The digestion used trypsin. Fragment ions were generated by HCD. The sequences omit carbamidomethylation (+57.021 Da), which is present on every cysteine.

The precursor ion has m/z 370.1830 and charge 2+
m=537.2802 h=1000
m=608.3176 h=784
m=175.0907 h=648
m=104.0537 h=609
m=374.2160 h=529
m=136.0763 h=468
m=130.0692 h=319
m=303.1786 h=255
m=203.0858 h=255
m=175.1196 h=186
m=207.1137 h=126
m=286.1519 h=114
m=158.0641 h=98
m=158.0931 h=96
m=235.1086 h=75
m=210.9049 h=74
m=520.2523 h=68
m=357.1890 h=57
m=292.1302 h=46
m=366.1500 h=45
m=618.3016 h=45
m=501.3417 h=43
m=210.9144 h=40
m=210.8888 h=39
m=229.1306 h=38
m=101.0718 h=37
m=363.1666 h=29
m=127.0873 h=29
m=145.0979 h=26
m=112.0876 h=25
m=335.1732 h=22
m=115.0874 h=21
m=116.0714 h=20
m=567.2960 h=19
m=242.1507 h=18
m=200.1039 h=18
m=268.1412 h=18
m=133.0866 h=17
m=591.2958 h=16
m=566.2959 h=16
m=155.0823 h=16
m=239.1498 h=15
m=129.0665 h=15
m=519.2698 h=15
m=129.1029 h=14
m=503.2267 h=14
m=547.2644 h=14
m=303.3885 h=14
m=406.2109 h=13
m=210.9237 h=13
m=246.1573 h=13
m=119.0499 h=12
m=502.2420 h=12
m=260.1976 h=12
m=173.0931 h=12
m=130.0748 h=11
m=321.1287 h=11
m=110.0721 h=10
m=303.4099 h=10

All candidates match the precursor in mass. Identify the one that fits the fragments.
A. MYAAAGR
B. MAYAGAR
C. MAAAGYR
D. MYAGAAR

Choice B, MAYAGAR.

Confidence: 99%
Ion assignments: {"y5": 537.2802, "y6": 608.3176, "a2": 175.0907, "immonium M": 104.0537, "y4": 374.2160, "immonium Y": 136.0763, "y3": 303.1786, "b2": 203.0858, "y1": 175.1196, "int(AY-CO)": 207.1137, "y3-NH3": 286.1519, "y1-NH3": 158.0931, "int(AY)": 235.1086, "y5-NH3": 520.2523, "y4-NH3": 357.1890, "int(YAG)": 292.1302, "b3": 366.1500, "y2-NH3": 229.1306, "int(AG-CO)": 101.0718, "int(AYAG)": 363.1666, "immonium R-NH3": 112.0876, "int(AGA)": 200.1039, "y6-NH3": 591.2958, "int(AG)": 129.0665, "y2": 246.1573}